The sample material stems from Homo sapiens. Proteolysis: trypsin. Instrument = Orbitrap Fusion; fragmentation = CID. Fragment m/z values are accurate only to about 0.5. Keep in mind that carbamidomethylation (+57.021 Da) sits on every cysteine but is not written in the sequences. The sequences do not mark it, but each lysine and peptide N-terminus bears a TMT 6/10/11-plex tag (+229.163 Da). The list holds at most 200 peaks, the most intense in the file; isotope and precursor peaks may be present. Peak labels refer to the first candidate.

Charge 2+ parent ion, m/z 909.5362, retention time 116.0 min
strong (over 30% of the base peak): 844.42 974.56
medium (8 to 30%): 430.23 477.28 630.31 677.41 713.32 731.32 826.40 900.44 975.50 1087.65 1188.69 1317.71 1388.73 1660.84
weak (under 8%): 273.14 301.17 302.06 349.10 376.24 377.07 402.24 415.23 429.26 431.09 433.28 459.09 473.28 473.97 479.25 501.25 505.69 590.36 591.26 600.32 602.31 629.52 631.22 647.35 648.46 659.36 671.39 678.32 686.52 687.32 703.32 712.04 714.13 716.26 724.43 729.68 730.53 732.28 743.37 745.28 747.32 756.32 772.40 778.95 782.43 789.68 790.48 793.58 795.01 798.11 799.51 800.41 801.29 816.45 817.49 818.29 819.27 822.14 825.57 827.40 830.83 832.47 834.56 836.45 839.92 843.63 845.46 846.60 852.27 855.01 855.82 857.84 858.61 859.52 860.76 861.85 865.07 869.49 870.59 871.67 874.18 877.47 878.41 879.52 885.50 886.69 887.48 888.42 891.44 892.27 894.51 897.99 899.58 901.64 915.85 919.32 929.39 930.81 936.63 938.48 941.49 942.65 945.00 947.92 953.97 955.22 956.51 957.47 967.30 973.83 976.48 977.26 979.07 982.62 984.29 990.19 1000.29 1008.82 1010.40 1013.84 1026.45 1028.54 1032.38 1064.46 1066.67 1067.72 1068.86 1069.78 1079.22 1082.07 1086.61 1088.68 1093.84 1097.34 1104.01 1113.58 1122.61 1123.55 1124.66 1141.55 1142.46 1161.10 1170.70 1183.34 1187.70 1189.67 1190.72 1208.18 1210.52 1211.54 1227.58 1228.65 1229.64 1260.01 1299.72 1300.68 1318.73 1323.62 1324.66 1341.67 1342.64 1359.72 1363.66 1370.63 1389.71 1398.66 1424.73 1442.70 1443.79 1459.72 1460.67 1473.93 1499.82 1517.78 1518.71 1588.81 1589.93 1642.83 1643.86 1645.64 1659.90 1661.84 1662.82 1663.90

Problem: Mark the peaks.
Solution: y1 +K = 376.24, y2 +T = 477.28, y3 +I = 590.36, y4 +S = 677.41, y5 +L = 790.48, y6 +S = 877.47, y7 +P = 974.56, y8 +L = 1087.65, y9 +T = 1188.69, y10 +E = 1317.71, y11 +A = 1388.73, y12 +E = 1517.78, b1 +A = 301.17, b2 +E = 430.23, b3 +A = 501.25, b4 +E = 630.31, b5 +T = 731.32, b6 +L = 844.42, b7 +P = 941.49, b8 +S = 1028.54, b9 +L = 1141.55, b10 +S = 1228.65, b11 +I = 1341.67, b12 +T = 1442.70, y7-H2O = 956.51, b5-H2O = 713.32, b6-H2O = 826.40, b9-H2O = 1123.55, b10-H2O = 1210.52, b11-H2O = 1323.62, a4 = 602.31, a6 = 816.45, prec-H2O^2+ = 900.44, y1 isotope = 377.07, b2 isotope = 431.09, y3 isotope = 591.26, b4 isotope = 631.22, y4 isotope = 678.32, b5-H2O isotope = 714.13, b5 isotope = 732.28, b6-H2O isotope = 827.40, b6 isotope = 845.46, y6 isotope = 878.41, b7 isotope = 942.65, y7-H2O isotope = 957.47, y7 isotope = 975.50, y8 isotope = 1088.68, b9-H2O isotope = 1124.66, b9 isotope = 1142.46, y9 isotope = 1189.67, b10-H2O isotope = 1211.54, b10 isotope = 1229.64, y10 isotope = 1318.73, b11-H2O isotope = 1324.66, b11 isotope = 1342.64, y11 isotope = 1389.71, b12 isotope = 1443.79, y12 isotope = 1518.71

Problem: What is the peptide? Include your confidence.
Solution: AEAETLPSLSITK 99%